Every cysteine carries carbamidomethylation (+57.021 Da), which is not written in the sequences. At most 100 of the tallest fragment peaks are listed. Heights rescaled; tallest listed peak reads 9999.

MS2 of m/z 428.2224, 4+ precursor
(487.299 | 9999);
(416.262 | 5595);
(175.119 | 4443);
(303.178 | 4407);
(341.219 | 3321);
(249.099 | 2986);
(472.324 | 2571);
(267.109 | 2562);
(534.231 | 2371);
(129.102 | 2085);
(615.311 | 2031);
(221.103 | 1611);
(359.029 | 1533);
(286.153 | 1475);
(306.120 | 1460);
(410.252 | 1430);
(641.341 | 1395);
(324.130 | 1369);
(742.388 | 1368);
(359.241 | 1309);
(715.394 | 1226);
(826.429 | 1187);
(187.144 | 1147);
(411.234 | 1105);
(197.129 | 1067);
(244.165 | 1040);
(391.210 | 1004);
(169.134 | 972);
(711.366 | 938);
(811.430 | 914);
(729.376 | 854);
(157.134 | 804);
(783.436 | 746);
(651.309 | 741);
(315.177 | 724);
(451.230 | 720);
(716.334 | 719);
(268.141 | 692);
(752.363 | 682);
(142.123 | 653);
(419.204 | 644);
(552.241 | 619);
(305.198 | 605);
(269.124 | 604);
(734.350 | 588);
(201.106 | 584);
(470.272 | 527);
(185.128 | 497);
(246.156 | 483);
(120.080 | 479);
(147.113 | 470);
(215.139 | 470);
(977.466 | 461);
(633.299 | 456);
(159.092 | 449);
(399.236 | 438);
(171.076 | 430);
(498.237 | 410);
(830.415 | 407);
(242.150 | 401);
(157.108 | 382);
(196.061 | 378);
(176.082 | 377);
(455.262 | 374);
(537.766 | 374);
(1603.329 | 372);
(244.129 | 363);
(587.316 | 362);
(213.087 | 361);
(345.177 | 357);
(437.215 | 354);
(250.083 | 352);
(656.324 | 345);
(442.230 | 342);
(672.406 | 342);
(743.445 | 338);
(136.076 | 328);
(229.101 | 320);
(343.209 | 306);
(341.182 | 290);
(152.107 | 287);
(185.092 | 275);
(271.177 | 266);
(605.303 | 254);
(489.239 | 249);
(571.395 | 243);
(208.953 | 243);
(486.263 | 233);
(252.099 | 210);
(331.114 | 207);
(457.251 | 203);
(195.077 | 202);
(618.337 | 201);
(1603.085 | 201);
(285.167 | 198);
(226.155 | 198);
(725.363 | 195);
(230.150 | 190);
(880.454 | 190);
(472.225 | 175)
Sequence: EHGIDVTKDPMALQR, 99%
PTMs: none
Molecular formula: C72H120N22O24S
Monoisotopic mass: 1708.8567 Da
Precursor mass error: +2.2 ppm
Explained intensity: 53%
Bonds covered: 13 of 14
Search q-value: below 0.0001
From protein: Putative heat shock protein 70 (Hsp70) (A0A3Q0KK62)
Taxon: Schistosoma mansoni
Labelled peaks:
175.119	y1
303.178	y2
416.262	y3
487.299	y4
618.337	y5
715.394	y6
830.415	y7
267.109	b2
324.130	b3
437.215	b4
552.241	b5
651.309	b6
752.363	b7
880.454	b8
157.108	y1-H2O
285.167	y2-H2O
286.153	y2-NH3
399.236	y3-NH3
470.272	y4-NH3
249.099	b2-H2O
306.120	b3-H2O
419.204	b4-H2O
534.231	b5-H2O
633.299	b6-H2O
734.350	b7-H2O
977.466	b9-H2O
489.239	b9-H2O(2+)
537.766	b10-H2O(2+)
157.134	AL-CO internal
185.092	DP-CO internal
185.128	AL internal
201.106	PM-CO internal
213.087	DP internal
229.101	PM internal
230.150	TK internal
242.150	LQ internal
244.129	KD internal
341.182	KDP internal
345.177	TKD internal
442.230	TKDP internal
472.225	KDPM internal

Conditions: Sample: Schistosoma mansoni. Experimental condition: material: esophageal fragment; time: adult, 45 days after mouse infection. Digestion: trypsin.